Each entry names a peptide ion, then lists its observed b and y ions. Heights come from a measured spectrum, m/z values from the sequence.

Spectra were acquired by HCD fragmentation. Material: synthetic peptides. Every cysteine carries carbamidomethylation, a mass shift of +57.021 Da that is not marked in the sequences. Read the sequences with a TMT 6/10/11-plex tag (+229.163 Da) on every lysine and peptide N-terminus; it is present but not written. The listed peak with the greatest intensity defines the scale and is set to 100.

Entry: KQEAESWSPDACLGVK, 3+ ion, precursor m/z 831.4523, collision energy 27
376.276,28% y1
403.244,1% y5^2
422.768,8% b3^2
458.287,5% b4^2
475.344,8% y2
522.808,21% b5^2
532.366,44% y3
544.802,42% y8^2
566.324,24% b6^2
587.428,1% b1
588.318,11% y9^2
645.450,16% y4
659.364,36% b7^2
681.358,2% y10^2
702.880,100% b8^2
751.406,2% b9^2
805.480,17% y5
808.920,48% b10^2
844.438,24% b11^2
876.517,19% y6
915.566,1% b4
924.454,21% b12^2
980.996,13% b13^2
991.544,6% y7
1009.506,8% b14^2
1044.609,4% b5
1059.041,5% b15^2
1088.597,39% y8
1131.641,5% b6
1175.629,12% y9
1317.720,5% b7
1361.708,2% y10
1404.752,11% b8
1448.740,2% y11

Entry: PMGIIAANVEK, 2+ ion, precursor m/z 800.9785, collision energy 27
376.276,100% y1
628.369,100% b4
741.453,100% b5
860.504,100% y6

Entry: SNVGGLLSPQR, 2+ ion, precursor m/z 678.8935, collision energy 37
175.119,90% y1
317.202,45% b1
400.230,40% y3
431.245,65% b2
487.262,20% y4
530.314,35% b3
587.335,20% b4
600.346,15% y5
644.357,75% b5
713.430,5% y6
757.441,100% b6
770.452,10% y7
827.473,55% y8
870.525,55% b7
926.542,20% y9
957.557,50% b8
1040.585,25% y10
1182.668,20% b10

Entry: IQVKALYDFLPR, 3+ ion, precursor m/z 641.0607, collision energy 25
175.119,2% y1
272.172,3% y2
343.254,4% b1
464.323,3% b4^2
471.313,1% b2
499.842,4% b5^2
532.324,47% y4
556.384,8% b6^2
637.915,3% b7^2
647.351,1% y5
676.400,2% y9^2
695.429,100% b8^2
725.935,3% y10^2
768.963,7% b9^2
789.964,11% y11^2
810.414,3% y6
825.505,15% b10^2
874.032,2% b11^2
923.499,2% y7
994.536,2% y8

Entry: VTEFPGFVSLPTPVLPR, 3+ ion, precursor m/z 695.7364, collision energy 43
175.119,7% y1
272.172,21% y2
291.192,12% y5^2
329.239,16% b1
385.256,9% y3
430.286,11% b2
484.324,6% y4
490.300,3% y9^2
559.329,74% b3
581.377,31% y5
682.425,4% y6
706.397,90% b4
779.477,100% y7
803.450,5% b5
860.472,78% b6
892.561,6% y8
979.594,29% y9
1007.540,17% b7
1078.662,3% y10
1106.608,2% b8
1193.640,1% b9